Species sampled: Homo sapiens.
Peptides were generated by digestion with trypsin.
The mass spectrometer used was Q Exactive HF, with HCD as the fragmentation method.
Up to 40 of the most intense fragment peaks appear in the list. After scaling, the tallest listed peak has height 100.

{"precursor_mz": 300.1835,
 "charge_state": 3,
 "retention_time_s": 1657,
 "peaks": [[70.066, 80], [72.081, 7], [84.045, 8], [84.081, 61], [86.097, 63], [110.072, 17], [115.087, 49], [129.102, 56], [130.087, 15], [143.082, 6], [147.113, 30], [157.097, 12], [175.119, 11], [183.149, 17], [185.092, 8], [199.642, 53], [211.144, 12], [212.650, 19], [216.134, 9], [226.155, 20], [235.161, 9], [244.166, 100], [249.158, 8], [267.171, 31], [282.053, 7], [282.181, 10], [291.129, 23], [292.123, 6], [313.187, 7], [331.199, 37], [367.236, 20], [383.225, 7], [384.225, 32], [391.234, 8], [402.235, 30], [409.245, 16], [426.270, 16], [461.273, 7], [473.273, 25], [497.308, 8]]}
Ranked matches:
#1 SKPLAASPK (firm, 99%)
Modifications: none; Theoretical neutral mass: 897.5284 Da; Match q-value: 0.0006; Protein: Microtubule-associated protein 1B (MAP1B, P46821); Residues: 2265-2273; Organism: Homo sapiens; Neutral mass: 897.529 Da
Fragment annotation: y1 (147.113); y2 (244.166); y3 (331.199); y4 (402.235); y5 (473.273); b2 (216.134); b3 (313.187); b3^2 (157.097); b4 (426.270); b5 (497.308); b5^2 (249.158); y1-18 (129.102); y1-17 (130.087); y2-18 (226.155); y4-18 (384.225); b4-17 (409.245); internal AA-28 (115.087); internal AA (143.082); internal PL-28 (183.149); internal SP (185.092); internal PL (211.144); internal PLA (282.181); Imm-P (70.066); Imm-K-17 (84.081); Imm-L/I (86.097)